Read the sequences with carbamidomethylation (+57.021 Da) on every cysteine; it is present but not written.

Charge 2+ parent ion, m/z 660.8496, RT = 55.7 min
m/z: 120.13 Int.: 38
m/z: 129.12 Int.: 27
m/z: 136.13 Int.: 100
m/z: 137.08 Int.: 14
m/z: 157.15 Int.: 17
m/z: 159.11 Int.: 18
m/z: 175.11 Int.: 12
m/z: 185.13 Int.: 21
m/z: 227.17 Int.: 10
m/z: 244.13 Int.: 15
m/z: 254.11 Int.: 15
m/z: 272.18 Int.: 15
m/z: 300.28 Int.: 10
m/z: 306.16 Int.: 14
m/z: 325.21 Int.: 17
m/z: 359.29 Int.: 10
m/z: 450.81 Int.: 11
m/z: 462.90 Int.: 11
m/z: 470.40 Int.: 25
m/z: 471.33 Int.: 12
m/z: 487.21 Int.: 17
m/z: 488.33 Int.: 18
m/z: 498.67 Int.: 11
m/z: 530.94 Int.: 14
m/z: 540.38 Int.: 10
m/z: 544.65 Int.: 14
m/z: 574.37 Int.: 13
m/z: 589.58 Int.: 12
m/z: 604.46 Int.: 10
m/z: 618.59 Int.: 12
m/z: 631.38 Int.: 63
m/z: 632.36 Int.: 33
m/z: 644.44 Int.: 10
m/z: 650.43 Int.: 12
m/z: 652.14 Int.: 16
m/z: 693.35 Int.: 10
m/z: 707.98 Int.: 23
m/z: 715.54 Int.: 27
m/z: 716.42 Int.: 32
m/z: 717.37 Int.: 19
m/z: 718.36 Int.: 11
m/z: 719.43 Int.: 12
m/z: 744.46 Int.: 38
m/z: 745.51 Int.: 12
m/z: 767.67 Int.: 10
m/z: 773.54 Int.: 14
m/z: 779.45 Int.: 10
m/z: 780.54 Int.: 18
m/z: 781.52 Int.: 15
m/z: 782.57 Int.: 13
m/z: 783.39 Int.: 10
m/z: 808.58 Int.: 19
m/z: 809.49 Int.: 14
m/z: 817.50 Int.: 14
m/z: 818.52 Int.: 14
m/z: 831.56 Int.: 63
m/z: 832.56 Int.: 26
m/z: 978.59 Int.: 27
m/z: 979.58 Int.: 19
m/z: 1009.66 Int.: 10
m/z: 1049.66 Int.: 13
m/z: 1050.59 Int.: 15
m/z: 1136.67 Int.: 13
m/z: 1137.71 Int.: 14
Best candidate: ALSAFSLGSPGSAR
Chance of being right: 99%
Modified residues: none
Monoisotopic mass: 1319.6834 Da
Error: +1.0 ppm
Share of listed intensity explained: 43%
Backbone bonds with an ion: 9 of 13
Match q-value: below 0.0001
Protein match: Eukaryotic initiation factor-2B, epsilon subunit, putative (TGME49_272640, S8G9Z9)
Peak annotations: y7 631.38, y9 831.56, y8 744.46, immonium F 120.13, y7 isotope 632.36, y10 978.59, y9 isotope 832.56, b2 185.13, y10 isotope 979.58, a2 or y1-H2O 157.15, y5 487.21, b4-H2O 325.21, parent-H2O++ 652.14, b3-H2O 254.11, a3 244.13, b3 272.18, y12 1136.67, y6 574.37, y11 1049.66, a8 719.43, y1 175.11, y8 isotope 745.51

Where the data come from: Biological source: Toxoplasma gondii. Digestion enzyme: trypsin. Spectra from Orbitrap Eclipse. Low-resolution MS/MS; allow 0.5 m/z on fragment masses.